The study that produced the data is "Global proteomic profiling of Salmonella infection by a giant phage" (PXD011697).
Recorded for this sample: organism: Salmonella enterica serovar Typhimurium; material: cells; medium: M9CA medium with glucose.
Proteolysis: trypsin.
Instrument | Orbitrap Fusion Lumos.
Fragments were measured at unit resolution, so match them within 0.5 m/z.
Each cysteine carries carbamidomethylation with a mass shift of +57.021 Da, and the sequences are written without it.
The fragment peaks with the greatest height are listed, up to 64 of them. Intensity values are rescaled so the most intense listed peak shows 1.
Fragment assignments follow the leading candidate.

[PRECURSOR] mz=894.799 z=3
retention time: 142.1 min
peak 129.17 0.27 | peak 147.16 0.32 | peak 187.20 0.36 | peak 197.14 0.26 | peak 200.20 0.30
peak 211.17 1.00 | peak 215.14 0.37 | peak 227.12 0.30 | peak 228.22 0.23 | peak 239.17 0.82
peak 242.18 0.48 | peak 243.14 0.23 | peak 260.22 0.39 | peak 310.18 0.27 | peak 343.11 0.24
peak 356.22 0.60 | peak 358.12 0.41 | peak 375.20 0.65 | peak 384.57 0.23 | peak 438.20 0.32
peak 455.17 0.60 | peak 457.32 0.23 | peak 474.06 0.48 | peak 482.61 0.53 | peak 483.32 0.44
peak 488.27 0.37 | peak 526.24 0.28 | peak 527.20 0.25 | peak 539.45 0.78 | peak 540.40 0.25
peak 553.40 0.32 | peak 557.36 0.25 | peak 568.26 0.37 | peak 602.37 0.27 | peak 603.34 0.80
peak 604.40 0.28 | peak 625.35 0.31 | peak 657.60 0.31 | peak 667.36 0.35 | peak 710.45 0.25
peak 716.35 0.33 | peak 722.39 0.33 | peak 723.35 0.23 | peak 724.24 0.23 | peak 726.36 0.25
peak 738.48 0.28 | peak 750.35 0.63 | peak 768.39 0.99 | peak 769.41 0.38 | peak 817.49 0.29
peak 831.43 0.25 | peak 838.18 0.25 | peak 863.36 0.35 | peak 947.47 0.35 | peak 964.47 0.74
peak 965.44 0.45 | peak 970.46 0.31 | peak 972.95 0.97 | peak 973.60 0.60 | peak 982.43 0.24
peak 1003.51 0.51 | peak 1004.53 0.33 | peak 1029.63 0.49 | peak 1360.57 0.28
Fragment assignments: y1 +K (147.16), y2 +L (260.22), y3 +D (375.20), y4 +I (488.27), y5 +D (603.34), y6 +I (716.35), y7 +T (817.49), y9 +GE (1003.51), y13 (1360.57), b2 +[Delta:H(2)C(2)]-VL (239.17), b3 +A (310.18), b4 +Q (438.20), b5 +D (553.40), b6 +N (667.36), b7 +T (768.39), b9 +LT (982.43), b14 2+ (726.36), y1-H2O (129.17), y2-H2O (242.18), b7-H2O (750.35), b9-H2O (964.47), b16-H2O 2+ (831.43), a2 (211.17), y5 M+1 (604.40), b7 M+1 (769.41), b9-H2O M+1 (965.44), y9 M+1 (1004.53)
Shortlist:
1. [Delta:H(2)C(2)]-VLAQDNTLTIQVGANDGETIDIDLK - 0.85
Modified residues: an acetaldehyde adduct on the N-terminus; Theoretical neutral mass: 2681.3760 Da; Backbone bonds with an ion: 17 of 24; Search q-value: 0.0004; Measured neutral mass: 2681.375 Da